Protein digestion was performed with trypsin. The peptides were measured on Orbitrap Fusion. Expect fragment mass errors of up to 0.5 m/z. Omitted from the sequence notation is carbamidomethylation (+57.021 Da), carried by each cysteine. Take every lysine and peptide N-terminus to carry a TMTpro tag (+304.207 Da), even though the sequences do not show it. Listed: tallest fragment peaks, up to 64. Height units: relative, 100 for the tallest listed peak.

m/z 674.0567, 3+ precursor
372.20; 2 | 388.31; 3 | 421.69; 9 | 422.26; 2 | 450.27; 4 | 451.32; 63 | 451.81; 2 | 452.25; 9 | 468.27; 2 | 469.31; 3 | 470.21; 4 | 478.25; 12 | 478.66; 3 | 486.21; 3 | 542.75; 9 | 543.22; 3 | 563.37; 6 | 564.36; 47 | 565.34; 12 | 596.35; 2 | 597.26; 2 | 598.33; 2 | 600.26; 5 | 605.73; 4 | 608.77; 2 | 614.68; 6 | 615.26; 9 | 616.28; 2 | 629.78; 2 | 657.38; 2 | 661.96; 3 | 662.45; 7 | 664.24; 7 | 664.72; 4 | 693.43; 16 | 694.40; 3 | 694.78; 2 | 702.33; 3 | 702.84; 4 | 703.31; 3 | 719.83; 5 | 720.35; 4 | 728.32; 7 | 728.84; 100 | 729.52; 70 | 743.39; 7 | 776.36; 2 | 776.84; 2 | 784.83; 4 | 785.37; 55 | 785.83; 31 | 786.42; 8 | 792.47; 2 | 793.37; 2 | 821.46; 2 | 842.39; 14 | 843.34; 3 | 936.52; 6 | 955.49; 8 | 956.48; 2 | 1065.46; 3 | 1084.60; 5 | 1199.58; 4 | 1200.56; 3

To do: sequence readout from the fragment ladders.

Precursor (3+) at m/z 674.0567: neutral mass 2019.148 Da.

The y ions, taken from the C-terminus, build up from water plus a proton (19.018):
y1 451.32: +432.30 = K(+304.21)
y2 564.36: +113.04 = L/I
y3 693.43: +129.07 = E
y4 821.46: +128.03 = Q
y5 936.52: +115.06 = D
y6 1065.46: +128.94 = E
Delta (MH+ - last y): 954.70 = a gap of unknown composition

Beginning at a proton (1.007), read the b ions from the N-terminus:
b 615.26: +614.25 = a gap that could be F + Y, or M(+15.99) + Y, after taking off the terminal +304.21
b 743.39: +128.13 = Q
b 842.39: +99.00 = V
b 955.49: +113.10 = L/I
b 1084.60: +129.11 = E
b 1199.58: +114.98 = D

That gives <614.25>QVLEDQELK; these steps do not settle the rest. I and L are not distinguished.

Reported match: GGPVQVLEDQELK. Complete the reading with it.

614.25 = (tmtpro)-GGPV (calculated 614.371)
The whole peptide comes to 2019.150 Da, against 2019.148 measured.

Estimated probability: 99%
Peak annotations:
728.84  b11++
451.32  y1
785.37  b12++
564.36  y2
693.43  y3
842.39  b6
478.25  b7++
565.34  y2 13C
615.26  b4
421.69  b6++
542.75  b8++
955.49  b7
743.39  b5
936.52  y5
600.26  b9++
1084.60  b8
1199.58  b9
694.40  y3 13C
703.31  y9++
1065.46  y6
843.34  b6 13C
1200.56  b9 13C
616.28  b4 13C
956.48  b7 13C
821.46  y4